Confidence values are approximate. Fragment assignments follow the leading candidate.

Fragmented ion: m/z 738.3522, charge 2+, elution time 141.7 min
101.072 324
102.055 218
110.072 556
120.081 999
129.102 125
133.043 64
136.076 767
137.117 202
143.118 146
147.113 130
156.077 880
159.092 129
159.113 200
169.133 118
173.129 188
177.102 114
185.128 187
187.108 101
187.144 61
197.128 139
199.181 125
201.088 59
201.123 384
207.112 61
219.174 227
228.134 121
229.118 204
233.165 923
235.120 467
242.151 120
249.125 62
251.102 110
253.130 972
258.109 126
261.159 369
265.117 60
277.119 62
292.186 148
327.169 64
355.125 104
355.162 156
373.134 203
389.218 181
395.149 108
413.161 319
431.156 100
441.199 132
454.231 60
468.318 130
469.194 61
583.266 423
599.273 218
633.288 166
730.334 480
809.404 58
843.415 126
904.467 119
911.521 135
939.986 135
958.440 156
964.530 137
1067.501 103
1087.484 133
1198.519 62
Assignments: 101.072: imm(Q) | 102.055: imm(E) | 110.072: imm(H) | 120.081: imm(F) | 133.043: imm(C(cam)) | 156.077: y1 | 201.123: internal-N(deam)I-CO | 229.118: internal-N(deam)I | 233.165: a2 | 235.120: y2-H2O | 242.151: internal-IQ | 253.130: y2 | 258.109: internal-QE | 261.159: b2 | 355.125: internal-QEN(deam)-H2O | 373.134: internal-QEN(deam) | 389.218: b3 | 395.149: y3-H2O | 413.161: y3 | 583.266: y5 | 599.273: y10-H2O^2 | 633.288: b5 | 730.334: y6 | 843.415: y7 | 958.440: y8 | 1087.484: y9 | 1198.519: y10-NH3
Rank 1: FIQEN(deam)IFGIC(cam)PH, very strong, 99%
Error: -1.1 ppm
Intensity explained: 65%
Observed mass: 1474.690 Da
Order not shown by the fragments: F1-I2, G8-I9

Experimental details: The analysed material came from Homo sapiens. Fragmentation method: HCD.